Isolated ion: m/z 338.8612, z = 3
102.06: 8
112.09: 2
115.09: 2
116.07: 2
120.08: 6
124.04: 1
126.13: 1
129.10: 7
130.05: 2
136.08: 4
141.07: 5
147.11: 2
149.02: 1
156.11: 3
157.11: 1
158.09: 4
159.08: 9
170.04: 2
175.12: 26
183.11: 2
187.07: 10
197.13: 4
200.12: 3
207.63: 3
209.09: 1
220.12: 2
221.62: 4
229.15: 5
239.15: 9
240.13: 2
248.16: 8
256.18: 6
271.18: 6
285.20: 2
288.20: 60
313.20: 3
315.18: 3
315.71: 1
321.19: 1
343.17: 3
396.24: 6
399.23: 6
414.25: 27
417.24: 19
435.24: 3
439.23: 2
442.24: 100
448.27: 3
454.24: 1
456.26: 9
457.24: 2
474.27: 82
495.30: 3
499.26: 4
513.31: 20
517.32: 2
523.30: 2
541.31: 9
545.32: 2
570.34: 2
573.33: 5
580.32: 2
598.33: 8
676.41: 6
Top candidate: VRGEVGEIR, 0.99
Mods: none
Formula: C42H75N15O14
Error: -0.0 ppm
Intensity explained: 83%
Cleavages seen: 7 of 8
Residues whose order the peaks leave open: V1-R2
Assignments: imm E = 102.06 | imm R-NH3 = 112.09 | b2-NH3++ = 120.08 | y1-H2O = 157.11 | y1-NH3 = 158.09 | int GE-CO = 159.08 | y1 = 175.12 | int GE = 187.07 | y3-H2O++ = 200.12 | b4++ = 221.62 | b2-NH3 = 239.15 | b2 = 256.18 | y2-NH3 = 271.18 | a3 = 285.20 | y2 = 288.20 | b3 = 313.20 | int RGE = 343.17 | y3-H2O = 399.23 | a4 = 414.25 | y3 = 417.24 | b4 = 442.24 | y4-H2O = 456.26 | y4-NH3 = 457.24 | y4 = 474.27 | a5 = 513.31 | b5-H2O = 523.30 | b5 = 541.31 | a6 = 570.34 | y5 = 573.33 | b6-H2O = 580.32 | b6 = 598.33

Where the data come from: Species sampled: Nicotiana benthamiana. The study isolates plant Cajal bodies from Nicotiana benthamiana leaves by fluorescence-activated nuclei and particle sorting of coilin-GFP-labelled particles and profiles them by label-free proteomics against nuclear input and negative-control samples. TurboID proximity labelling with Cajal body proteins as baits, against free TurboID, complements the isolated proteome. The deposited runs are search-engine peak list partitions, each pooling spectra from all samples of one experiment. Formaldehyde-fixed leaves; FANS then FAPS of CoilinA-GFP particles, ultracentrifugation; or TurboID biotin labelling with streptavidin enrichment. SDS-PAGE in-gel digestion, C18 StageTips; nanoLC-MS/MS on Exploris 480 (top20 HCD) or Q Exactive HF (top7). Digested with trypsin. Where isotope peaks gave a fragment's charge, it was converted to its singly charged m/z.